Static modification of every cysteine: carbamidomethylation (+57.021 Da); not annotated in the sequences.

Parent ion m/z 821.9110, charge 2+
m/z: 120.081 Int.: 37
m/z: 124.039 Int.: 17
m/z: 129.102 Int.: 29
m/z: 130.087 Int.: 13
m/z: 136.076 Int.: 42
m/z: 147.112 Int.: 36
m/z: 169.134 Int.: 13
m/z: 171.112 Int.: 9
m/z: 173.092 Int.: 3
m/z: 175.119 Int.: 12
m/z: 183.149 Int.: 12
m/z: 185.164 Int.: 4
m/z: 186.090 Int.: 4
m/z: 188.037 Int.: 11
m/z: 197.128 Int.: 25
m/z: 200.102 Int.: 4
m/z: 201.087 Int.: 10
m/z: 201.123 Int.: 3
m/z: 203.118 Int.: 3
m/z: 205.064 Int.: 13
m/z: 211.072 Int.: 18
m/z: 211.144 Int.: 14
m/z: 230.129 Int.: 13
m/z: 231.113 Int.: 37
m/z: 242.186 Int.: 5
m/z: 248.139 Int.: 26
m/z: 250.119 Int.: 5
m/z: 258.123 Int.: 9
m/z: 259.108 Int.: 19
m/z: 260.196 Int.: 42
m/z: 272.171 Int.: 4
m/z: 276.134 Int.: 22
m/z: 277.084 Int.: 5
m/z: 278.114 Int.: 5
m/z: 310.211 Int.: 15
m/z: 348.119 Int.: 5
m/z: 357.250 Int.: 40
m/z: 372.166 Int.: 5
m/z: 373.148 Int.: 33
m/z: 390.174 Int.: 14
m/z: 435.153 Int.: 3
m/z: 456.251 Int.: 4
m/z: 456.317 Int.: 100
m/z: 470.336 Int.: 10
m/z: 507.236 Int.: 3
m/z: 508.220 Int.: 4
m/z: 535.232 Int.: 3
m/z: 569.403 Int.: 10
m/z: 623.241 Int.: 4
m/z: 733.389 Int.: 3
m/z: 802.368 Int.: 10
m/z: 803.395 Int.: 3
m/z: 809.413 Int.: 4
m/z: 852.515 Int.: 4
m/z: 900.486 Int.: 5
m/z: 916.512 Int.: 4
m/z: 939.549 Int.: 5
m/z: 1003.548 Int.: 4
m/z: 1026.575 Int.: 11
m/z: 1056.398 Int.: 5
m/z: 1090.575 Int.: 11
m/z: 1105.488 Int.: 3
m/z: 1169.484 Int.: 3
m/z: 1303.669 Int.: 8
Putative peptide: QFNYSSSMEIPVLK
Estimated confidence: probable
Elemental formula: C74H115N17O23S; Calculated monoisotopic mass: 1641.8072 Da; Mass error: +0.1 ppm; Matched intensity: 67%; Backbone bonds with an ion: 9 of 13
Fragment matches: 120.081 (imm. F); 129.102 (y(1)-H2O); 130.087 (y(1)-NH3); 136.076 (imm. Y); 147.112 (y(1)); 169.134 (PV-CO internal); 183.149 (IP-CO internal); 197.128 (PV internal); 211.144 (IP internal); 242.186 (y(2)-H2O); 248.139 (a(2)); 250.119 (NY-CO internal); 258.123 (b(2)-H2O); 259.108 (b(2)-NH3); 260.196 (y(2)); 276.134 (b(2)); 278.114 (NY internal); 310.211 (IPV internal); 348.119 (SME internal); 372.166 (b(3)-H2O); 373.148 (b(3)-NH3); 390.174 (b(3)); 435.153 (SSME internal); 456.317 (y(4)); 535.232 (b(4)-H2O); 569.403 (y(5)); 623.241 (b(5)-NH3); 916.512 (y(8)); 1003.548 (y(9)); 1056.398 (b(9)-H2O); 1090.575 (y(10)); 1169.484 (b(10)-H2O)

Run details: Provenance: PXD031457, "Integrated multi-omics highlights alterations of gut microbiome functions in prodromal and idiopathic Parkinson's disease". Proteolytic enzyme: trypsin. Mass spectrometer used: Q Exactive HF.